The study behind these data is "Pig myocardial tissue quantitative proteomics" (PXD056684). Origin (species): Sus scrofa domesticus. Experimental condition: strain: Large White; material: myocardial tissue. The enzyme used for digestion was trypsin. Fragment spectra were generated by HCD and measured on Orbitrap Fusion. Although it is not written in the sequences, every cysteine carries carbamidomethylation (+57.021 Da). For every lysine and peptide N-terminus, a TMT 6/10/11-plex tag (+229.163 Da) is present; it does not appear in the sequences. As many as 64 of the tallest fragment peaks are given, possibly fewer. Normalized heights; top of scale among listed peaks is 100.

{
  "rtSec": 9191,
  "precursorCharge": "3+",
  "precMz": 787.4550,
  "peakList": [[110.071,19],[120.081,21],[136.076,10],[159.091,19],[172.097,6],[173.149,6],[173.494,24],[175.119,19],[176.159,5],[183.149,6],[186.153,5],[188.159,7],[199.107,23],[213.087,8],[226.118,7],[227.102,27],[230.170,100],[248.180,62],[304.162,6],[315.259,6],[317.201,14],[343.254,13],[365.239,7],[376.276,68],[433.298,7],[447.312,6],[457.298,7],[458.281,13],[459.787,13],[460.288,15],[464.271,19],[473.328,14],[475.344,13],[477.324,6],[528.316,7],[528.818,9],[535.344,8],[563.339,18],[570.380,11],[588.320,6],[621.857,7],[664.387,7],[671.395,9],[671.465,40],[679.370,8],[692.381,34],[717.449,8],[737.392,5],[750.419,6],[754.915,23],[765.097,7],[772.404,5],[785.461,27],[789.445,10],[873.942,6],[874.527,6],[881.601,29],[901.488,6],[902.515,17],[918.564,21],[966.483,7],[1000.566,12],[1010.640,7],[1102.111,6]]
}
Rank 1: IDVLDPEELKSESAK
Reliability: 0.99
Modified residues: only the fixed ones
Calculated monoisotopic mass: 2359.3455 Da
Mass error: -1.0 ppm
Labelled peaks: 230.170 tag ion; 315.259 a1; 343.254 b1; 376.276 y1; 447.312 y2; 458.281 b2; 750.419 y5; 785.461 b5; 902.515 y12^2+
Apparently also in the isolation window: SFVEPLPVVK/2 at m/z 786.99, with 464.271 b2; 475.344 y2; 563.339 b3; 671.465 y4; 692.381 b4; 881.601 y6; 1010.640 y7